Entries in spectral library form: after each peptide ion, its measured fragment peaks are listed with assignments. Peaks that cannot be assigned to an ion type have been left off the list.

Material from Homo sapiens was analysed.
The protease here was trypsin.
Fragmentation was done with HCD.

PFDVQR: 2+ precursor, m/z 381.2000
(120.082 5) imm. F; (175.121 16) y1; (217.136 44) a2; (245.133 3) b2; (286.154 5) y2-NH3; (402.250 46) y3; (517.277 70) y4; (664.348 100) y5
Certainty: 95%

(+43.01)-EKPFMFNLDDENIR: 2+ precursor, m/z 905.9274
(102.055 9) imm. E; (120.081 16) imm. F; (145.061 5) a1; (158.092 5) y1-NH3; (173.056 6) b1; (175.119 36) y1; (200.140 7) internal-NL-CO; (217.134 79) internal-PF-CO; (228.134 9) internal-NL; (245.128 100) internal-PF
(251.121 12) internal-FM-CO; (262.119 6) internal-FN; (271.177 5) y2-NH3; (279.115 6) internal-FM; (288.203 14) y2; (301.150 6) b2; (376.169 33) internal-PFM; (385.219 8) y3-NH3; (393.159 6) internal-MFN; (398.203 6) b3
(402.246 20) y3; (523.239 7) internal-PFMF; (531.289 69) y4; (629.287 5) y5-NH3; (646.316 68) y5; (761.344 42) y6; (874.428 35) y7; (971.446 8) y8-NH3; (988.469 56) y8; (1135.537 68) y9
(1249.555 6) y10-NH3; (1266.577 51) y10; (1413.647 19) y11; (1510.699 51) y12
Certainty: 99%

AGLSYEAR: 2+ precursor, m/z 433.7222
(86.097 100) imm. L/I; (101.071 4) a2; (129.066 9) b2; (136.076 19) imm. Y; (143.118 7) internal-GL-CO; (171.113 3) internal-GL; (173.128 5) internal-LS-CO; (175.119 6) y1; (201.123 8) internal-LS; (214.155 2) a3
(223.107 2) internal-SY-CO; (233.093 3) internal-SY-H2O; (242.150 9) b3; (246.156 14) y2; (251.102 6) internal-SY; (258.145 2) internal-GLS; (311.172 2) b4-H2O; (329.182 3) b4; (369.693 2) y6++; (375.199 8) y3
(389.198 6) y7-H2O++; (424.716 3) precursor-H2O++; (538.261 26) y4; (625.293 68) y5; (738.376 6) y6; (795.397 9) y7
Certainty: 99%

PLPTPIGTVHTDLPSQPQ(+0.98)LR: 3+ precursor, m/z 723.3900
(171.111 33) internal-IG; (175.117 9) y1; (183.148 100) a2; (185.090 6) internal-PS; (199.105 32) internal-PT; (211.142 36) b2; (288.200 32) y2; (514.297 28) y4; (605.336 11) internal-PIGTVH; (775.396 12) y14++
(826.434 80) y7; (871.465 21) y16-H2O++; (871.953 9) y16-NH3++; (880.461 48) y16++; (880.958 80) y16++ 13C; (939.517 49) y8; (979.514 40) y18++; (1054.542 12) y9; (1155.594 24) y10; (1292.648 13) y11
Certainty: 98%